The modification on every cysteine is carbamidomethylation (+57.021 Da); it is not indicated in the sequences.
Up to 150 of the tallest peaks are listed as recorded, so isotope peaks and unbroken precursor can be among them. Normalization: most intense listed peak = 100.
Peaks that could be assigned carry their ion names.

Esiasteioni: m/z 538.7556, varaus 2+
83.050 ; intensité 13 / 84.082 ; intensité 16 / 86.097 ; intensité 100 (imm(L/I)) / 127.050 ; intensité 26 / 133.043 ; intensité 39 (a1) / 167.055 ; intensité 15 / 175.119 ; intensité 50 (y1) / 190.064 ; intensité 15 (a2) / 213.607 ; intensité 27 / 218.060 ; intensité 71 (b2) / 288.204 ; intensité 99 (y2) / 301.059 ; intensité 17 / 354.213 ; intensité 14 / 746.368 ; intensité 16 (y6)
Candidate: CGIDIDDLR (99%)
Mods: only the fixed ones | Chemical formula: C43H73N13O17S | Monoisotopic mass: 1075.4968 Da | Error: -0.2 ppm | Explained intensity: 75% | Bond coverage: 4 of 8 | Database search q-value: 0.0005 | Residues whose order the peaks leave open: C1-G2, D4-D7

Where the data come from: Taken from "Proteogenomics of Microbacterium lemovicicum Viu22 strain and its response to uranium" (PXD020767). Sample species: Microbacterium sp. LEw-1055. Recorded for this sample: strain: Viu22. enzyme=trypsin. The mass spectrometer was Q Exactive HF.